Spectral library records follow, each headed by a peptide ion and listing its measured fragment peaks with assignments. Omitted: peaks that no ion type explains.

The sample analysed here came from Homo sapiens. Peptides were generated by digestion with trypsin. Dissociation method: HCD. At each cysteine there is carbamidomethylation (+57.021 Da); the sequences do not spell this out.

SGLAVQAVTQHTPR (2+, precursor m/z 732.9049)
101.072 [4] [imm. Q],
110.072 [13] [imm. H],
175.120 [8] [y1],
258.145 [49] [b3],
272.172 [37] [y2],
299.172 [7] [int. AVQ],
301.188 [8] [a4],
311.172 [7] [b4-H2O],
329.182 [54] [b4],
373.220 [20] [y3],
400.256 [19] [a5],
410.241 [5] [b5-H2O],
428.251 [33] [b5],
510.280 [17] [y4],
556.311 [7] [b6],
568.814 [6] [y10 2+],
604.333 [9] [y11 2+],
609.337 [4] [b7-H2O],
627.348 [14] [b7],
638.339 [16] [y5],
723.897 [8] [precursor-H2O 2+],
726.416 [6] [b8],
739.387 [51] [y6],
838.456 [48] [y7],
909.493 [74] [y8],
1019.541 [5] [y9-H2O],
1020.522 [10] [y9-NH3],
1037.552 [100] [y9],
1092.583 [7] [b11],
1136.620 [35] [y10],
1193.631 [10] [b12],
1207.657 [9] [y11]
Conf.: very high